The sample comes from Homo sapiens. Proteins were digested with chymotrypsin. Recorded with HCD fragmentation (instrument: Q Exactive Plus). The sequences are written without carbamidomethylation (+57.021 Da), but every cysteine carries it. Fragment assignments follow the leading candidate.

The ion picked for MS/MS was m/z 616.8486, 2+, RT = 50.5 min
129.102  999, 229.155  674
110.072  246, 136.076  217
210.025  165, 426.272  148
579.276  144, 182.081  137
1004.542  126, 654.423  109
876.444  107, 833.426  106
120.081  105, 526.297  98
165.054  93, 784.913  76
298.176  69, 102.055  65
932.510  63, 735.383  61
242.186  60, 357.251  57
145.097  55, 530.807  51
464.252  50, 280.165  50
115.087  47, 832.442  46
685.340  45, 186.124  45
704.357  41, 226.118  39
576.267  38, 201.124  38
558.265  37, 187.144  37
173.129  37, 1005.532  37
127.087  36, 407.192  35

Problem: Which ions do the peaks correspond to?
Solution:
mz,ion
229.155,y2 +PL
357.251,y3 +K
654.423,y6 +PSL
932.510,y8 +YD
530.807,y9^2+ +K
464.252,b4
579.276,b5 +D
876.444,b8 +PSL
1004.542,b9 +K
145.097,a2
280.165,int. PSL-18
298.176,int. PSL
407.192,int. KYD
426.272,int. PSLK
136.076,Y immonium

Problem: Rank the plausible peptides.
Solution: TAKYDPSLKPL (0.99)

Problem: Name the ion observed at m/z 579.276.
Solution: Peak at m/z 579.276, assigned b5: the first 5 residues (TAKYD), charge 1+.